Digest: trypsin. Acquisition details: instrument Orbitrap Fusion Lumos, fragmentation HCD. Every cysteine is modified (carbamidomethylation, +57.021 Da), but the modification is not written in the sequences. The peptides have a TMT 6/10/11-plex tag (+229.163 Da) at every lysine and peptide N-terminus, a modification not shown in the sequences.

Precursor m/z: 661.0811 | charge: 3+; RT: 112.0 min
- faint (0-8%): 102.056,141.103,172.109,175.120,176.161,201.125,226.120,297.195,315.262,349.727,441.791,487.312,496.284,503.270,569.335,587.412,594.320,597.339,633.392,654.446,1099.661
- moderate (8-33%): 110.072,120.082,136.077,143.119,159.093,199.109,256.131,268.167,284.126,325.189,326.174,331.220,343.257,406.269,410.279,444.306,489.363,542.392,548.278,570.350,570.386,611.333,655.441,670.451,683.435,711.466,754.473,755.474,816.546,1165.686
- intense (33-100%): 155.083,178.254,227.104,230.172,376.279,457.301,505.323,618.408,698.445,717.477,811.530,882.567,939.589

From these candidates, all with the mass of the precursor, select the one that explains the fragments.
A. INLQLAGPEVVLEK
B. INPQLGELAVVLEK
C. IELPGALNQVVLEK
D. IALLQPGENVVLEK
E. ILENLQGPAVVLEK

Which one? A, INLQLAGPEVVLEK.

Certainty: very high, 99%
Fragment assignments:
- 230.172: intact tag
- 698.445: b4
- 376.279: y1
- 505.323: y2
- 618.408: y3
- 882.567: b6
- 227.104: internal PE
- 155.083: internal GP
- 717.477: y4
- 811.530: b5
- 939.589: b7
- 457.301: b2
- 284.126: internal GPE
- 570.386: b3
- 326.174: internal PEV
- 199.109: internal PE-CO
- 542.392: a3
- 343.257: b1
- 1165.686: b9
- 816.546: y5
- 670.451: a4
- 102.056: imm. E
- 633.392: y10-H2O(2+)
- 315.262: a1
- 487.312: y2-H2O
- 1099.661: y8
- 226.120: internal AGP